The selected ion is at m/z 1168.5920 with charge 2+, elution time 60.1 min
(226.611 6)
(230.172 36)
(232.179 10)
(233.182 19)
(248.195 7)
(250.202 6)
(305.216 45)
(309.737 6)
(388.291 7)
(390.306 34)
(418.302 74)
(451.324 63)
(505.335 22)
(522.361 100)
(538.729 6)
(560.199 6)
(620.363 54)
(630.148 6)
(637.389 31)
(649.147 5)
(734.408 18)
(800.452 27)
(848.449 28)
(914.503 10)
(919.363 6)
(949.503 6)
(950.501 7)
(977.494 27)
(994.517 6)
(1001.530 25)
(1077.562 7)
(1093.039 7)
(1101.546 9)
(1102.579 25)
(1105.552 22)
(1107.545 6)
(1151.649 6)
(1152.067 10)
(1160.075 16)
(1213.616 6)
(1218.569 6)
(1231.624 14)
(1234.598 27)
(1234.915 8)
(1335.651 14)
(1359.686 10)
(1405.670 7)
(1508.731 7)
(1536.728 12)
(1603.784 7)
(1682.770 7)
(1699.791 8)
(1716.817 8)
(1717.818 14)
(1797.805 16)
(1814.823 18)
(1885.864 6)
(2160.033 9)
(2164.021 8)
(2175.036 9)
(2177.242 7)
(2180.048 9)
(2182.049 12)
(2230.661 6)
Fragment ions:
451.324 → y1
522.361 → y2
637.389 → y3
800.452 → y4
914.503 → y5
1001.530 → y6
1102.579 → y7
1231.624 → y8
1359.686 → y9
1716.817 → y12
418.302 → b1
505.335 → b2
620.363 → b3
734.408 → b4
848.449 → b5
977.494 → b6
1105.552 → b7
1234.598 → b8
1335.651 → b9
1536.728 → b11
1699.791 → b12
1814.823 → b13
1885.864 → b14
1213.616 → y8-H2O
1682.770 → b12-NH3
1797.805 → b13-NH3
390.306 → a1
949.503 → a6
1077.562 → a7
1508.731 → a11
1160.075 → precursor-NH3^2
305.216 → tag ion
1717.818 → y12 iso1
Match: [+304.2071]-ISDNNEQETSNYDAK[+304.2071] (0.99)
Modified residues: a TMTpro tag on the N-terminus and a TMTpro tag on K15; Calculated mass: 2335.1425 Da; Mass error: +11.5 ppm; Share of listed intensity explained: 75%; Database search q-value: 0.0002

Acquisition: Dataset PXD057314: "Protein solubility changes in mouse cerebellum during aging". The analysed material came from Mus musculus. The study examines how protein solubility in mouse cerebellum changes with age, profiling soluble and insoluble (insolubilome) tissue fractions. Samples were pooled in one 18-plex TMT set, and each run is one basic pH reverse phase fraction of that pooled mix. Sample details: run type: fraction series; material: cerebellum; fraction: 42. The proteins had been digested by trypsin. The peptide ions were fragmented by HCD; the mass spectrometer was Orbitrap Exploris 480.